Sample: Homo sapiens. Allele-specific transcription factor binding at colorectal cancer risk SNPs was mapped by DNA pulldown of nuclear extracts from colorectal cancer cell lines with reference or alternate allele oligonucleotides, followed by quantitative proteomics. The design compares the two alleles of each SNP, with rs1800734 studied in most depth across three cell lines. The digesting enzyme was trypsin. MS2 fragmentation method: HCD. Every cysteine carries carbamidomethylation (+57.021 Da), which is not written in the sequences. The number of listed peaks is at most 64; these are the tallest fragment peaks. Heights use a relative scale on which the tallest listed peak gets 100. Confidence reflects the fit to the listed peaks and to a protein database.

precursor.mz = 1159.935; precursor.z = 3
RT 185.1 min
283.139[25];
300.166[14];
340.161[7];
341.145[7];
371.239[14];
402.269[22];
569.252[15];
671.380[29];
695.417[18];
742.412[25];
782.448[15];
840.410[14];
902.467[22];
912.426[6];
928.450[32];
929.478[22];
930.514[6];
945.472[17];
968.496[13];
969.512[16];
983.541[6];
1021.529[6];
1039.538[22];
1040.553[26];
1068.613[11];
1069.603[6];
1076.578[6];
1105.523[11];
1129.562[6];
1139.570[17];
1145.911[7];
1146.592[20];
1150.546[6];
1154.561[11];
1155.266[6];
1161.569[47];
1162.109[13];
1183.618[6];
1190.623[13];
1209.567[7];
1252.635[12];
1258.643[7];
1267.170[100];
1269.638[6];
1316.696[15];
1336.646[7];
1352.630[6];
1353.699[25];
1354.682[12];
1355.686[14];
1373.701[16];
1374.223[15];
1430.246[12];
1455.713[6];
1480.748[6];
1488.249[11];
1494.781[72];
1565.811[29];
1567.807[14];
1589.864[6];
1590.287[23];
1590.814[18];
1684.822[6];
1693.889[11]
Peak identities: 402.269 (y4); 671.380 (y7 +GPD); 742.412 (y8 +A); 1068.613 (y11 +VNI); 1183.618 (y12 +D); 1494.781 (y15 +PDV); 1565.811 (y16 +A); 1693.889 (y17 +K); 1040.553 (y21++); 1267.170 (y26++); 1316.696 (y27++ +V); 1373.701 (y28++ +N); 1430.246 (y29++ +L); 300.166 (b2 +(+43.01)-KQ); 945.472 (b8); 1258.643 (y26-NH3++); 283.139 (b2-NH3); 340.161 (b3-NH3); 928.450 (b8-NH3); 1139.570 (b11-NH3); 341.145 (internal-PGGE); 569.252 (internal-PGGEID)
Proposed peptides:
#1 (+43.01)-KQGFDLNVPGGEIDASLKAPDVDVNIAGPDAALK [90%]
Formula: C152H245N41O52
Intensity explained: 49%
Cleavages seen: 14 of 33
Protein match: Neuroblast differentiation-associated protein AHNAK (AHNAK, Q09666)
Protein positions: 5039-5072
Taxon: Homo sapiens
Residues the ladder does not order: K1-Q2, G3-D5, P9-I13, D14-L17, P20-V22, V24-I26, G28-D30, A31-K34